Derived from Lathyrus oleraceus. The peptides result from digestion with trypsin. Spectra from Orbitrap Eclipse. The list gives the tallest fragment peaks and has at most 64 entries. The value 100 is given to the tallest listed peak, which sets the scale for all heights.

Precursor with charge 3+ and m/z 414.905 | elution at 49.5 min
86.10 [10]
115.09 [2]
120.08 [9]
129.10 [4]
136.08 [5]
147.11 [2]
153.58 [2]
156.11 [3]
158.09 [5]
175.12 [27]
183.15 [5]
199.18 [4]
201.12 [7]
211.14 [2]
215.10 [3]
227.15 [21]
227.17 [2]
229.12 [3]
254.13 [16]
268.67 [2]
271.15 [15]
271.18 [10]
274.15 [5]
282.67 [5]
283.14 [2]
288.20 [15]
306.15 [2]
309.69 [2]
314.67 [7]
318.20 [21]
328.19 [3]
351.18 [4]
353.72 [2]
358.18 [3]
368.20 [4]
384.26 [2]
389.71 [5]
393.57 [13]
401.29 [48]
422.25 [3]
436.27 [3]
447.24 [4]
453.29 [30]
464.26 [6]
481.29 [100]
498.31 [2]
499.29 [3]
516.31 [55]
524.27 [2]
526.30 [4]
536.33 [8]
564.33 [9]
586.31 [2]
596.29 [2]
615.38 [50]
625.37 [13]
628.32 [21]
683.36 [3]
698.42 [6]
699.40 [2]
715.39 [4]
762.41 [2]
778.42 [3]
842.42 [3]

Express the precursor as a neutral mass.
By the relation M = (m/z − 1.00728) × 3, M is 1241.693 Da.

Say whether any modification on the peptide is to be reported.
Yes - oxidation on M5.

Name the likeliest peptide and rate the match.
NRPLM[Oxidation]VDILR
P(correct): 99%

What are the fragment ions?
175.12: y1
288.20: y2
401.29: y3
516.31: y4
615.38: y5
762.41: y6
271.15: b2
368.20: b3
481.29: b4
628.32: b5
314.67: b5²⁺
842.42: b7
158.09: y1-NH3
271.18: y2-NH3
384.26: y3-NH3
498.31: y4-H2O
499.29: y4-NH3
698.42: y6-CH4SO
254.13: b2-NH3
351.18: b3-NH3
464.26: b4-NH3
564.33: b5-CH4SO
306.15: b5-NH3²⁺
778.42: b7-CH4SO
453.29: a4
393.57: precursor-CH4SO³⁺
183.15: int PL-CO
199.18: int IL-CO
201.12: int DI-CO
211.14: int PL
215.10: int VD
227.17: int IL
229.12: int DI
328.19: int VDI
358.18: int PLM[Oxidation]
86.10: imm. L/I

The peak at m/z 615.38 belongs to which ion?
m/z 615.38 is due to y5, that is, the last 5 residues (VDILR), charge 1+.